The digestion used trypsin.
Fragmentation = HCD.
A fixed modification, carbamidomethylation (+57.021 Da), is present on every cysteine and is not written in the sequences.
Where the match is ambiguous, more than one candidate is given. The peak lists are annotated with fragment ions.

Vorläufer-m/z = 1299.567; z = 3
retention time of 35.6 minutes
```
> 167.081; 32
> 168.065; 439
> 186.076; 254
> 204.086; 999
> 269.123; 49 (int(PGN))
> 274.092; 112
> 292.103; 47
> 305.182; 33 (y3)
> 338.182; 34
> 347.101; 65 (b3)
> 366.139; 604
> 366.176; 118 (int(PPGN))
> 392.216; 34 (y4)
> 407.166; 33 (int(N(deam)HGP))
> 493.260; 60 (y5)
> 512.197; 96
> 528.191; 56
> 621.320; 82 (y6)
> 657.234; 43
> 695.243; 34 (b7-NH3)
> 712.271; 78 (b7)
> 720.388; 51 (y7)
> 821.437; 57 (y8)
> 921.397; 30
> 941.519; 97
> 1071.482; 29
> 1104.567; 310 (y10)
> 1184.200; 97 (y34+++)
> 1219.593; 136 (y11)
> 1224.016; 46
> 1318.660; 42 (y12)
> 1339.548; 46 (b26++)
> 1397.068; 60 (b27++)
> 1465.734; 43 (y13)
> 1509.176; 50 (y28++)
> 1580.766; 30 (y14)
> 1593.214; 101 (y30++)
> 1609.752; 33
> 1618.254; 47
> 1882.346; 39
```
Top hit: ADCPPGNPAPTSN(deam)HGPDATEAEEDFVDPWTVQTSSAK [70%]